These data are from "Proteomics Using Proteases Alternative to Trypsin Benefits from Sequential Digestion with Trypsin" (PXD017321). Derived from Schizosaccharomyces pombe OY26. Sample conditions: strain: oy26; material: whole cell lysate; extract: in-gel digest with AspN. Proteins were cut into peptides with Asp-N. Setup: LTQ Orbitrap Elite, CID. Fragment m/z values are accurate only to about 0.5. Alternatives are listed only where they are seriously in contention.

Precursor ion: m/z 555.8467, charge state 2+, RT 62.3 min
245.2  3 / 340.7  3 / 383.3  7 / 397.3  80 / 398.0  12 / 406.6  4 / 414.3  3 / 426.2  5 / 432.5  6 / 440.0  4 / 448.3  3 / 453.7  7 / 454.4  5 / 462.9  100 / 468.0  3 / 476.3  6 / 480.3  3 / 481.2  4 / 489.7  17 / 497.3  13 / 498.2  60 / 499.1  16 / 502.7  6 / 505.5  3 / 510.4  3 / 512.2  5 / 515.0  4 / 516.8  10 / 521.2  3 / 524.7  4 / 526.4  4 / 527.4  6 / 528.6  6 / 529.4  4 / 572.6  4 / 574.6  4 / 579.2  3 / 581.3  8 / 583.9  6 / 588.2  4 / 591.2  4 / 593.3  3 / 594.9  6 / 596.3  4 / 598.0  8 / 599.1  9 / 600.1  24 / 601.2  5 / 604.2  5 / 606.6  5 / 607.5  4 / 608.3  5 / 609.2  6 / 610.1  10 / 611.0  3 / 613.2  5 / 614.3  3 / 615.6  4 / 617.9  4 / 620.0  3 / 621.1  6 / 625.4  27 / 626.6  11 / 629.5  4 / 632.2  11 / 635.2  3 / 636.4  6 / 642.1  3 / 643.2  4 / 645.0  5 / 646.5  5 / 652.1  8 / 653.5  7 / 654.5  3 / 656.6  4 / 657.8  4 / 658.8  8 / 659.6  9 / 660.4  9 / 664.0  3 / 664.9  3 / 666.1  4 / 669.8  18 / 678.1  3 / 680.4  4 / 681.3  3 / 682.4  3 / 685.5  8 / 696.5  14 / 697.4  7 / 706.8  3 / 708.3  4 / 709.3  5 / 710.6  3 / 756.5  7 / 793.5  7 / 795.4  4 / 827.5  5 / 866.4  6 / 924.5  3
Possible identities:
  DAPAAKKIAII - almost certain, 99%
Elemental formula: C51H91N13O14; Theoretical neutral mass: 1109.6808 Da; Explained intensity: 24%; Backbone bonds with an ion: 7 of 10; Protein: Probable asparagine--tRNA ligase, cytoplasmic (nrs1, O94567); Residues: 124-134
What each peak is: y9^2 = 462.9 | y10^2 = 498.2 | y6 = 685.5 | y7 = 756.5 | b9 = 866.4 | b5 = 426.2 | b8 = 795.4 | b7 = 682.4 | y2 = 245.2